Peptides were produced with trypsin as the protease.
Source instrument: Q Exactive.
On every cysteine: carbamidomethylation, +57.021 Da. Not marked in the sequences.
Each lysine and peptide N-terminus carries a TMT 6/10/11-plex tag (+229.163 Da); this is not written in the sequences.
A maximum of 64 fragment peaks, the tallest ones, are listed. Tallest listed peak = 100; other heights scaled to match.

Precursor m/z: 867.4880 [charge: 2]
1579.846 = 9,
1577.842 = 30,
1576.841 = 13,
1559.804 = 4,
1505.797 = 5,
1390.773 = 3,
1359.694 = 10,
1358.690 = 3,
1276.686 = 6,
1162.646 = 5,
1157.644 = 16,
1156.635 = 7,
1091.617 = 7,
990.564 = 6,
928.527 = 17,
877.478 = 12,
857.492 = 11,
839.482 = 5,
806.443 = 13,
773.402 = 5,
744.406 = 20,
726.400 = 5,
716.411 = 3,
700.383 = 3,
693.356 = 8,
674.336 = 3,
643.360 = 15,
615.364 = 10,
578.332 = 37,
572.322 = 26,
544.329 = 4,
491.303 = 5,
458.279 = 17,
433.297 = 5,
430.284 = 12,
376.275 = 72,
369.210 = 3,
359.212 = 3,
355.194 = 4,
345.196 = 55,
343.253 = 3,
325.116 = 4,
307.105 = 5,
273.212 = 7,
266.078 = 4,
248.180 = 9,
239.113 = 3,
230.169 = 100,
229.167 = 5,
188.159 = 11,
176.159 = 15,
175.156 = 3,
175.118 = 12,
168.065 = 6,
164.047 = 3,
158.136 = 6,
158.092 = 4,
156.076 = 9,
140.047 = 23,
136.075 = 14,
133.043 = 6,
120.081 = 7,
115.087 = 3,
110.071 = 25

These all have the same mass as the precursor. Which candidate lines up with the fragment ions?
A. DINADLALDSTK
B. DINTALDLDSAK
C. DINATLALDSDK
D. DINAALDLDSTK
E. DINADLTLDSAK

Answer: C (DINATLALDSDK). Count the b and y ions that match: 9 for A, 11 for B, 19 for C, 9 for D and 9 for E.

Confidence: 99%
Peak annotations: 230.169: tag ion; 345.196: b1+; 376.275: y1+; 430.284: a2+; 458.279: b2+; 491.303: y2+; 544.329: a3+; 572.322: b3+; 578.332: y3+; 615.364: a4+; 643.360: b4+; 693.356: y4+; 716.411: a5+; 726.400: b5-H2O+; 744.406: b5+; 806.443: y5+; 839.482: b6-H2O+; 857.492: b6+; 877.478: y6+; 928.527: b7+; 990.564: y7+; 1091.617: y8+; 1156.635: b9+; 1162.646: y9+; 1276.686: y10+; 1358.690: b11+